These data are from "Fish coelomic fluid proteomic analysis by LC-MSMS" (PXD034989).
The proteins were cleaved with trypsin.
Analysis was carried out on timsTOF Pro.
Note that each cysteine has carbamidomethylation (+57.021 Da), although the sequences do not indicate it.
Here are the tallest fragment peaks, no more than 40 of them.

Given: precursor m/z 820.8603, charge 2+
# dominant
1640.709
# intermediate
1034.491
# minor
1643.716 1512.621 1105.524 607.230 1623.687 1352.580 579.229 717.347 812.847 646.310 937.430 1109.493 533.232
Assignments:
* 533.23 = y5
* 646.31 = y6 +L
* 717.35 = y7 +A
* 937.43 = y9 +GY
* 1034.49 = y10 +P
* 1105.52 = y11 +A
* 1352.58 = y13 +SC
* 1512.62 = y14 +C
* 607.23 = b5
* 1640.71 = precursor
Putative peptide: KCSCAPGYALGEDGR - 99%
Modifications: only the fixed ones
Chemical formula: C66H105N21O24S2
Precursor error: -1.4 ppm
Matched intensity: 87%
Bond coverage: 8 of 14
Measured neutral mass: 1639.706 Da
Order not fixed by the main ion series: S3-C4, G7-Y8, G11-R15